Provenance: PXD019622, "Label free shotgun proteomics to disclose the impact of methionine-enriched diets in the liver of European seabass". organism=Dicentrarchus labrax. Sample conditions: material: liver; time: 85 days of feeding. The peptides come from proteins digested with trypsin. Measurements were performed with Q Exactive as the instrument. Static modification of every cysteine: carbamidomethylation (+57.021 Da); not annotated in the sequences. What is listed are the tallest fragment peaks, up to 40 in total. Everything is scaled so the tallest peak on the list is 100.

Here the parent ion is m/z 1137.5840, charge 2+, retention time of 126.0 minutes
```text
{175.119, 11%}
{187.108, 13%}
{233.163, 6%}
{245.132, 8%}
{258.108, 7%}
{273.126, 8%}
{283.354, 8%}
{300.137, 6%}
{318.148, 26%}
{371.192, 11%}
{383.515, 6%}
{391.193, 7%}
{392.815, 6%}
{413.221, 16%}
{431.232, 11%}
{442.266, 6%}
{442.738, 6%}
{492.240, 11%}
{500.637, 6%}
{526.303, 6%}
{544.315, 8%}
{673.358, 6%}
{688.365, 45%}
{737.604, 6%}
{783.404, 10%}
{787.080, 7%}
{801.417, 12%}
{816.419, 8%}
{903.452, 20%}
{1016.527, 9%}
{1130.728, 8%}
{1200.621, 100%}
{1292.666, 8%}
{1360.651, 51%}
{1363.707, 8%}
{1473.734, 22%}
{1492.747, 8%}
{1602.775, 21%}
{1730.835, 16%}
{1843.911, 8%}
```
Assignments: 1200.621 y11 | 1360.651 y12 | 688.365 y6 | 318.148 b3 | 1473.734 y13 | 1602.775 y14 | 903.452 y8 | 1730.835 y15 | 413.221 b4-18 | 187.108 b2 | 801.417 b7 | 175.119 y1 | 492.240 y4 | 371.192 int. LQE | 431.232 b4 | 783.404 b7-18 | 1016.527 y9 | 816.419 y7 | 1843.911 y16 | 245.132 int. ML | 544.315 b5 | 391.193 y3 | 258.108 int. QE | 526.303 b5-18 | 300.137 b3-18
Best hit: SVMLLQELCPSISQPVTSER [90%]
Formula: C96H164N26O33S2
Precursor mass error: +6.1 ppm
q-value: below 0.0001
Organism: Dicentrarchus labrax
Order not fixed by the main ion series: S1-V2, P10-S11, P15-V16, S18-E19